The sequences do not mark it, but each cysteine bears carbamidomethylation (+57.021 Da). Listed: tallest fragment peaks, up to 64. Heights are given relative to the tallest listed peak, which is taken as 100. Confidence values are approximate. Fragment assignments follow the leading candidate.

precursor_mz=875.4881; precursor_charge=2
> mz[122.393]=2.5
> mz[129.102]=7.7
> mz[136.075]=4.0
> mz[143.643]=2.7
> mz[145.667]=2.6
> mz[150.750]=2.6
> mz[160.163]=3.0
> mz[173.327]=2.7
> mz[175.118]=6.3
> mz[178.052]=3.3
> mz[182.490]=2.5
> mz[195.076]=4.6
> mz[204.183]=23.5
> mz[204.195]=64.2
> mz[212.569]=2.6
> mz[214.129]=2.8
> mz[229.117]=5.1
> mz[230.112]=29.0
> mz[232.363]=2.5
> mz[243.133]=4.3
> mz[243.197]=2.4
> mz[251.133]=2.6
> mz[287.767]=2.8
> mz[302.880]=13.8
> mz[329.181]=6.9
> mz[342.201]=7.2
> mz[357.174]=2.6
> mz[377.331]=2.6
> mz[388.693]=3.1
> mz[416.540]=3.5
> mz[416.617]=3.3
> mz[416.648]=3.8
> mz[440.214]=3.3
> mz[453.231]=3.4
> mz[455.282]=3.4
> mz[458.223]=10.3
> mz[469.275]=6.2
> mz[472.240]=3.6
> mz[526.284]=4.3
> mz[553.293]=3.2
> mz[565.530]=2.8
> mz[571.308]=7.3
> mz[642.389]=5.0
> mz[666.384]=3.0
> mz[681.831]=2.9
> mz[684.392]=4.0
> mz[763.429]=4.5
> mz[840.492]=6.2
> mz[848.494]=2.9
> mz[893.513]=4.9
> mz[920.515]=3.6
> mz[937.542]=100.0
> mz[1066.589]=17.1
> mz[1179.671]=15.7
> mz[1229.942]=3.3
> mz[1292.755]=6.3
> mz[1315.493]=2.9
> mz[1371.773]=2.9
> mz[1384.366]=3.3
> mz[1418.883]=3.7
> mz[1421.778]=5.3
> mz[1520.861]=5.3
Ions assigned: 175.118 -> y1, 642.389 -> y5, 840.492 -> y7, 937.542 -> y8, 469.275 -> y8^2, 1066.589 -> y9, 1179.671 -> y10, 1292.755 -> y11, 1520.861 -> y13, 230.112 -> b2, 329.181 -> b3, 458.223 -> b4, 571.308 -> b5, 684.392 -> b6, 920.515 -> y8-NH3, 440.214 -> b4-H2O, 553.293 -> b5-H2O, 666.384 -> b6-H2O, 229.117 -> int(VE), 243.133 -> int(EL), 342.201 -> int(VEL), 357.174 -> int(QVE), 455.282 -> int(VELL)
Peptide: TQVELLEPPTPELKR (0.99)
PTMs: none
Formula: C78H132N20O25
Calculated mass: 1748.9672 Da
Precursor mass error: -3.2 ppm
Source protein: Glycogen [starch] synthase, muscle (Gys1, Q9Z1E4)
Stretches of unproven order: T1-Q2, P9-T10, P11-K14

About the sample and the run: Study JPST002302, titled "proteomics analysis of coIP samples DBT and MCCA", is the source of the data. The origin of the sample is Mus musculus. Recorded for this sample: genotype: wild type; treatment: anti-DBT antibody pull-down. The sample was digested using trypsin. Acquisition details: instrument Q Exactive, fragmentation HCD.